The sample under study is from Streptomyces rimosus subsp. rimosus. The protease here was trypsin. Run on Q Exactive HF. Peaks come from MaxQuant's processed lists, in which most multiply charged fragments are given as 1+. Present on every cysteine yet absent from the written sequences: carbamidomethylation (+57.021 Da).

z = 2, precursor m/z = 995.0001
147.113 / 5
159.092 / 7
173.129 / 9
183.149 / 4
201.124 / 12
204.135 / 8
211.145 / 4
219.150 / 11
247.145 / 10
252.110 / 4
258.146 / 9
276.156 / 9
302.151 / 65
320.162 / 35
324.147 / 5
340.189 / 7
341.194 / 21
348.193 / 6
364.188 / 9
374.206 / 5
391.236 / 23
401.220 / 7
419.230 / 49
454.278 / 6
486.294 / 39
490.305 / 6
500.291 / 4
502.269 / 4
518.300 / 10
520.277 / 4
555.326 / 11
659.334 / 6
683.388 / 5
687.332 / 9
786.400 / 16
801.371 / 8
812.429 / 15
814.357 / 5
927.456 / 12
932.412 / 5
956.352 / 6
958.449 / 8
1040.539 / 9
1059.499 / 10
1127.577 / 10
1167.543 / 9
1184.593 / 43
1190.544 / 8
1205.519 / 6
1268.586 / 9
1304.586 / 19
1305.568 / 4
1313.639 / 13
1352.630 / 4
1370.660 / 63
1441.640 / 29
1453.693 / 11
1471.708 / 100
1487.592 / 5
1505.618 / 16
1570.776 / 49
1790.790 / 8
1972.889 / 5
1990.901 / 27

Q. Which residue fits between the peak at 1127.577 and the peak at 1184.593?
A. They sit 57.016 apart, and that matches glycine (G) (residue mass 57.021).

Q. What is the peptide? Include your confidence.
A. ATFVVTGEGSLDEQTLHGK
P(correct): 99%
Could also be: none

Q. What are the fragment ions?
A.
m/z 147.113: y1+
m/z 173.129: int(VT-CO)
m/z 201.124: int(VT)
m/z 204.135: y2+
m/z 219.150: int(FV-CO)
m/z 247.145: int(FV)
m/z 258.146: int(VTG)
m/z 302.151: b3-H2O+
m/z 320.162: b3+
m/z 341.194: y3+
m/z 348.193: int(TFV)
m/z 391.236: a4+
m/z 401.220: b4-H2O+
m/z 419.230: b4+
m/z 454.278: y4+
m/z 490.305: a5+
m/z 500.291: b5-H2O+
m/z 518.300: b5+
m/z 555.326: y5+
m/z 683.388: y6+
m/z 812.429: y7+
m/z 927.456: y8+
m/z 1040.539: y9+
m/z 1127.577: y10+
m/z 1184.593: y11+
m/z 1313.639: y12+
m/z 1370.660: y13+
m/z 1453.693: y14-H2O+
m/z 1471.708: y14+
m/z 1570.776: y15+

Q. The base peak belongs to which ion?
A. The peak at m/z 1471.708 is the ion y14+, which here means the last 14 residues (TGEGSLDEQTLHGK), charge 1+.

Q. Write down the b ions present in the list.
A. b3, b4 and b5.

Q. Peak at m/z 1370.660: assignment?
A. mz=1370.660; ion=y13+; description=the last 13 residues (GEGSLDEQTLHGK), charge 1+

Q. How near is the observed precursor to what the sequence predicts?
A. The calculated m/z equals 994.9998; accordingly, the error equals +0.3 ppm.